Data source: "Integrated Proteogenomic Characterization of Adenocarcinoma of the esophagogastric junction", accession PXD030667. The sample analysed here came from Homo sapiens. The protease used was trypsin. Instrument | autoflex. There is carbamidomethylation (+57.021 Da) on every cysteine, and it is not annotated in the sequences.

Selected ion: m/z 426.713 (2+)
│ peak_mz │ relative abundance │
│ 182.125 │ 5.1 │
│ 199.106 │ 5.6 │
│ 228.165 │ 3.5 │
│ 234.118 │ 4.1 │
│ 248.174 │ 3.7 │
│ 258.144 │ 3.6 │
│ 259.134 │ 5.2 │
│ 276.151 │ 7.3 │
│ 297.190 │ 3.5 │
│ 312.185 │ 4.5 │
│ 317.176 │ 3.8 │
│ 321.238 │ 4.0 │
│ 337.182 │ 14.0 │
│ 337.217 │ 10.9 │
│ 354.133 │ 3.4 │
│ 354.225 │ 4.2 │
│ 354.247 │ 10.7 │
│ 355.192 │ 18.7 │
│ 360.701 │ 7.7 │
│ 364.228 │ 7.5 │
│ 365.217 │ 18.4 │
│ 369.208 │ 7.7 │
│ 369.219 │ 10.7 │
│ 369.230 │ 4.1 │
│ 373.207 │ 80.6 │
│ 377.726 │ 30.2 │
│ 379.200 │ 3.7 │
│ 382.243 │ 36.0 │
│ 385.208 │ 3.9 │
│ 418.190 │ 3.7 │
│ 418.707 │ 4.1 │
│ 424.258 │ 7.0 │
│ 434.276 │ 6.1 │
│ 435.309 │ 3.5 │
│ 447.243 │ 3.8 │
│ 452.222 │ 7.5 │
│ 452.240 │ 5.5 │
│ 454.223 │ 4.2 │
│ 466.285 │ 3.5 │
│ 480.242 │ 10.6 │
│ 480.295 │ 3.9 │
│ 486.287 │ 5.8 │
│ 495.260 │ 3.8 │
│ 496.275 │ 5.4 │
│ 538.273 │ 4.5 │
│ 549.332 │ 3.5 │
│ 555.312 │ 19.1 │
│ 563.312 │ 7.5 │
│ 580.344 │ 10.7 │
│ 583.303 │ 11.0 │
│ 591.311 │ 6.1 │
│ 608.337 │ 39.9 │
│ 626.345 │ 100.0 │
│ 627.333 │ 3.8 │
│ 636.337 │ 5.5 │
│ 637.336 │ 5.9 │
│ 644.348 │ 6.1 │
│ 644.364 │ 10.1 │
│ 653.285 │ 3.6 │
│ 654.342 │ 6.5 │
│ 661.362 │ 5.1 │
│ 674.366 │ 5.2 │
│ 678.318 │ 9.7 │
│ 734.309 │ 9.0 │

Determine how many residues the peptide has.
Length: 7 residues.

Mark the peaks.
276.151 [y2], 373.207 [y3], 486.287 [y4], 653.285 [y5], 258.144 [y2-H2O], 259.134 [y2-NH3], 355.192 [y3-H2O], 555.312 [y5-H3PO4], 626.345 [y6-H3PO4], 182.125 [b2-H2O], 382.243 [b4-H3PO4], 608.337 [b6-H3PO4], 377.726 [prec-H3PO4²⁺]

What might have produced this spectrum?
  KAS(+79.97)LPEK [99%]

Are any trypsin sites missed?
1, on the C-terminal side of K1.